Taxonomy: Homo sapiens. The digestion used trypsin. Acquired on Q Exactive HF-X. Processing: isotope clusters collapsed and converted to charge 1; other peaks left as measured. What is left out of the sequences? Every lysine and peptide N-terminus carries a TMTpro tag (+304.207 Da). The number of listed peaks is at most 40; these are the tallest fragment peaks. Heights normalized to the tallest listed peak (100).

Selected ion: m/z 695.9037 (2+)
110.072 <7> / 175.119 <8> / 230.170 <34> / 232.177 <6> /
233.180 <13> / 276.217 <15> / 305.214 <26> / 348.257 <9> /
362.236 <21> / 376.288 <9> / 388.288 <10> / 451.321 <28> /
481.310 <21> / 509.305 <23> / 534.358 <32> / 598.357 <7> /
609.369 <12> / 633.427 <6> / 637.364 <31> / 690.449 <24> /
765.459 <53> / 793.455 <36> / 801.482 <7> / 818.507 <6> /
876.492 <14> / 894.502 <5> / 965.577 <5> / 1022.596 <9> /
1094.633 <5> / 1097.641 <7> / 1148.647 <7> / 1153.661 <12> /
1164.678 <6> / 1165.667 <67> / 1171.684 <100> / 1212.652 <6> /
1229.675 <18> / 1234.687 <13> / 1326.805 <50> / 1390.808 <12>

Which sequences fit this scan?
GFQGVM[Oxidation]K [98%]

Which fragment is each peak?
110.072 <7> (none) / 175.119 <8> (none) / 230.170 <34> (none) / 232.177 <6> (none) /
233.180 <13> (none) / 276.217 <15> (none) / 305.214 <26> (whole tag) / 348.257 <9> (none) /
362.236 <21> (b(1)) / 376.288 <9> (none) / 388.288 <10> (none) / 451.321 <28> (y(1)) /
481.310 <21> (a(2)) / 509.305 <23> (b(2)) / 534.358 <32> (y(2)-CH4SO) / 598.357 <7> (y(2)) /
609.369 <12> (a(3)) / 633.427 <6> (y(3)-CH4SO) / 637.364 <31> (b(3)) / 690.449 <24> (y(4)-CH4SO) /
765.459 <53> (a(5)) / 793.455 <36> (b(5)) / 801.482 <7> (none) / 818.507 <6> (y(5)-CH4SO) /
876.492 <14> (b(6)-CH4SO) / 894.502 <5> (none) / 965.577 <5> (y(6)-CH4SO) / 1022.596 <9> (none) /
1094.633 <5> (none) / 1097.641 <7> (none) / 1148.647 <7> (none) / 1153.661 <12> (none) /
1164.678 <6> (none) / 1165.667 <67> (none) / 1171.684 <100> (none) / 1212.652 <6> (none) /
1229.675 <18> (none) / 1234.687 <13> (none) / 1326.805 <50> (none) / 1390.808 <12> (prec)

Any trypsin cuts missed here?
No missed sites.

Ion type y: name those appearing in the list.
y1 and y2.

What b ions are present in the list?
b1, b2, b3 and b5.